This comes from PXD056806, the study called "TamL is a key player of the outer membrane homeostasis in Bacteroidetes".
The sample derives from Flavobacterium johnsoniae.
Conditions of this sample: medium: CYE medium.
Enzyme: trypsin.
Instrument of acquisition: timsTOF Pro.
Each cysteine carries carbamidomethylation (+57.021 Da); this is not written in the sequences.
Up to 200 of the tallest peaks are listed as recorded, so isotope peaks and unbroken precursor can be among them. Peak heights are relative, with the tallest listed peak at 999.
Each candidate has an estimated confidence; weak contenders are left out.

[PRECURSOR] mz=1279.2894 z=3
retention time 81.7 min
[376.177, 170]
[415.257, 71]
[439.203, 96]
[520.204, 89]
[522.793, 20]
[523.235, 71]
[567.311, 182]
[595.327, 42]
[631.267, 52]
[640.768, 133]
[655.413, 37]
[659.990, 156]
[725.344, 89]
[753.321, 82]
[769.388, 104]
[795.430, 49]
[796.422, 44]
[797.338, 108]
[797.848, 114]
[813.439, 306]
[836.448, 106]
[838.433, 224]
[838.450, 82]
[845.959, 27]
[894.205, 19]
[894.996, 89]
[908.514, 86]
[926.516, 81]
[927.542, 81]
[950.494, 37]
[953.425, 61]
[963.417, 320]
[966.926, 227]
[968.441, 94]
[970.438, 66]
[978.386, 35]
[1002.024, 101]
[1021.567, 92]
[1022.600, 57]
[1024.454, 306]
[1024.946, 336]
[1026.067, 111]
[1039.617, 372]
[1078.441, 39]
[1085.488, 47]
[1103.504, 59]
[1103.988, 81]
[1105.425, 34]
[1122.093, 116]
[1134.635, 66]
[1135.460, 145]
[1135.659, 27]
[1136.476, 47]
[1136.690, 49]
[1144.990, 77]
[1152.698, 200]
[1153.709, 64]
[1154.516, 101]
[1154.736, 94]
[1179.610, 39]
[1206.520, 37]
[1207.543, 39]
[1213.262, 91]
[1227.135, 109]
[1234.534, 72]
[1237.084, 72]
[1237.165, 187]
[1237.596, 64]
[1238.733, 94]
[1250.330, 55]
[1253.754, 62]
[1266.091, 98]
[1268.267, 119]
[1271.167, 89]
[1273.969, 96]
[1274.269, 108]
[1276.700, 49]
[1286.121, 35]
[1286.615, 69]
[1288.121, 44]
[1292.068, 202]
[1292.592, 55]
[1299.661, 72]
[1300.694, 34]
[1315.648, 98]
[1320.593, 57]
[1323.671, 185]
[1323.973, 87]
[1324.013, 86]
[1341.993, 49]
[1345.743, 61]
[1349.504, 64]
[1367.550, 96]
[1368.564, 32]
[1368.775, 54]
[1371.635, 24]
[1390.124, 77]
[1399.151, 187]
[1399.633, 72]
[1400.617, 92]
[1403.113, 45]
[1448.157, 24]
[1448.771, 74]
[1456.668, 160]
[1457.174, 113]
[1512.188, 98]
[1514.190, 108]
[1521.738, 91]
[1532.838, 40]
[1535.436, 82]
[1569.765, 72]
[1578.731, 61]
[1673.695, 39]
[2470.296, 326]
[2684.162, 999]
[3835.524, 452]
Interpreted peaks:
| m/z | ion |
|---|---|
| 376.18 | y4 |
| 963.42 | y9 |
| 1078.44 | y10 +D |
| 1135.46 | y11 +G |
| 797.34 | y16^2+ |
| 966.93 | y19^2+ +PEL |
| 1024.45 | y20^2+ +D |
| 1234.53 | y24^2+ |
| 1292.07 | y25^2+ +D |
| 2684.16 | y26 +T |
| 1399.15 | y27^2+ +I |
| 1512.19 | y29^2+ +LL |
| 415.26 | b4 |
| 813.44 | b8 |
| 926.52 | b9 +L |
| 1039.62 | b10 +L |
| 1152.70 | b11 +I |
| 1253.75 | b12 +T |
| 1368.78 | b13 +D |
| 2470.30 | b23 |
| 631.27 | y13-18^2+ |
| 1349.50 | y14-17 |
| 1390.12 | y27-18^2+ |
| 795.43 | b8-18 |
| 796.42 | b8-17 |
| 908.51 | b9-18 |
| 1022.60 | b10-17 |
| 1135.66 | b11-17 |
| 567.31 | PELNI internal |
| 1153.71 | b11 M+1 |
Likeliest peptide: LSLTGNNLLLITDYTGVDPELNISGSGDPNDNFGGDK, 90%
Mods: none
Molecular formula: C165H259N43O62
Error: +0.7 ppm
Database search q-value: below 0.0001
Order not fixed by the main ion series: L1-T4, G5-L8, Y14-V17, P19-L21, N22-I23, S24-S26, P29-F33, G34-K37